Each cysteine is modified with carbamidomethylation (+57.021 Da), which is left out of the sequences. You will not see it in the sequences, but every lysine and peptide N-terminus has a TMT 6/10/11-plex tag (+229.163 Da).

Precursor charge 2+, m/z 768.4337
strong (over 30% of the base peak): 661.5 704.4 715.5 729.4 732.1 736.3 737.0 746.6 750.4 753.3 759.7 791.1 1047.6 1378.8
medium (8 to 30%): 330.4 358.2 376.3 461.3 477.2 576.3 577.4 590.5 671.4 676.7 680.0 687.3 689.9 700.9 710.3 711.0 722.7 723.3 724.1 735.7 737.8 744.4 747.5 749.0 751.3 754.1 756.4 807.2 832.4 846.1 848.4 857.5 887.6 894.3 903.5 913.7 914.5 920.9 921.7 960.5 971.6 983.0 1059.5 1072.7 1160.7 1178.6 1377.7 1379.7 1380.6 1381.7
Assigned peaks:
| m/z | ion |
|---|---|
| 376.3 | y1 +K |
| 477.2 | y2 +T |
| 590.5 | y3 +L |
| 704.4 | y4 +N |
| 960.5 | y6 +QQ |
| 1047.6 | y7 +S |
| 1178.6 | y8 +M |
| 358.2 | b1 +Q |
| 576.3 | b3 +MS |
| 1059.5 | b7 |
| 1160.7 | b8 +T |
| 687.3 | b4-NH3 |
| 330.4 | a1 |
| 461.3 | a2 |
| 832.4 | b5 or y5 |
| 759.7 | p-H2O++ |
Possible peptides: {"QMSQQNLTK": "near certain, 99%"}
Chemical formula: C59[13C]8H116N16[15N]2O20S
Theoretical neutral mass: 1534.8543 Da
Precursor error: -1.0 ppm
Share of listed intensity explained: 27%
Bond coverage: 7 of 8
Protein's organism: Homo sapiens
Measured neutral mass: 1534.853 Da

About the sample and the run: Organism: Homo sapiens. Sample conditions: fraction: 5. For digestion, trypsin was used. The peptide ions were fragmented by CID; the mass spectrometer was Orbitrap Fusion Lumos. Fragment m/z values are accurate only to about 0.5.